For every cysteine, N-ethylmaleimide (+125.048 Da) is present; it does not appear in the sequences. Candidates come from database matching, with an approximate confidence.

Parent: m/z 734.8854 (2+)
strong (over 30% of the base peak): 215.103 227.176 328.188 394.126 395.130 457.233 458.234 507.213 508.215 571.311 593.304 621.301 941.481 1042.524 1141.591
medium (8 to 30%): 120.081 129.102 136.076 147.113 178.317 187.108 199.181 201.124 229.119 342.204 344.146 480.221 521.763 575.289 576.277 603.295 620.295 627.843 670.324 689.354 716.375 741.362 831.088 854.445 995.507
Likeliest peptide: DVIVTSLAHDEAAK
Conf.: 0.99
Other contenders: none
Modified residues: none
Molecular formula: C63H105N17O23
Bond coverage: 8 of 13
Peptide ends: one end was not made by the enzyme
Marked peaks: 147.113 = y1 +K, 670.324 = y6, 741.362 = y7 +A, 854.445 = y8 +L, 941.481 = y9 +S, 1042.524 = y10 +T, 521.763 = y10++, 1141.591 = y11 +V, 571.311 = y11++, 627.843 = y12++ +I, 215.103 = b2 +DV, 328.188 = b3 +I, 129.102 = y1-H2O, 201.124 = y2-NH3, 187.108 = a2

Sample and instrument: Organisms in this study: Yarrowia lipolytica and Rhodotorula toruloides. Conditions of this sample: strain: IFO0880; material: cells; method: label-free data-dependent acquisition, Orbitrap Fusion Lumos. Digestion of the proteins employed trypsin. Precursors were fragmented using HCD.